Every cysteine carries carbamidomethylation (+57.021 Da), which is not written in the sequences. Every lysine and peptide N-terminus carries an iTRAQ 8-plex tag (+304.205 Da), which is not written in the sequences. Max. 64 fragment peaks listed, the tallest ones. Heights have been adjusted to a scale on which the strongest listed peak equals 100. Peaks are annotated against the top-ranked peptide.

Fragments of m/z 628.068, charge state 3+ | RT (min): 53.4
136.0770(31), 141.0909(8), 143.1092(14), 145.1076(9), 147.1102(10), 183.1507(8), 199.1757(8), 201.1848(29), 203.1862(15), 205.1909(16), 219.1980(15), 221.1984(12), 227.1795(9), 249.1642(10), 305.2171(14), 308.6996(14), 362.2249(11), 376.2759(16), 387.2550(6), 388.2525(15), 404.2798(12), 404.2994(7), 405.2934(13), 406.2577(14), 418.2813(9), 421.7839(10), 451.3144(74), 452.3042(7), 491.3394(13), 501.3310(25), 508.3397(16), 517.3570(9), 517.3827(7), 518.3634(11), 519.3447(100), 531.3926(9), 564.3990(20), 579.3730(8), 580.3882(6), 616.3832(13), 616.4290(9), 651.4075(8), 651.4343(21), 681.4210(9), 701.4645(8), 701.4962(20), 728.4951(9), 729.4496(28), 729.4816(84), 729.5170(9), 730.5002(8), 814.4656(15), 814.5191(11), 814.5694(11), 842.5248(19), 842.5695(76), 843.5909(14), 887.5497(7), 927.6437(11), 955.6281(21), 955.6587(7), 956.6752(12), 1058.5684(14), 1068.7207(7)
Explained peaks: b2 at 519.3447, b4 at 729.4816, b5 at 842.5695, y1 at 451.3144, imm. Y at 136.0770, b2-H2O at 501.3310, y3 at 651.4343, y2 at 564.3990, b1 at 406.2577, a5 at 814.5694, b6 at 955.6587, b7 at 1068.7207
Sequence: TLPILLLYSIK (0.90)
PTMs: only the fixed ones
Share of listed intensity explained: 43%
From protein: UBC core domain-containing protein (BIRC6, A0ABI7XBI8)
Residues: 626-636
Taxon: Felis catus
Order not shown by the fragments: P3-I4

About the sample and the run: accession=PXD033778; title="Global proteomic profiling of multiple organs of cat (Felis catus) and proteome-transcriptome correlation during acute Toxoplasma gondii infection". Organism(s): Felis catus. Sample conditions: time: 7 days post-infection. The digestion used trypsin. Which instrument? TripleTOF 5600.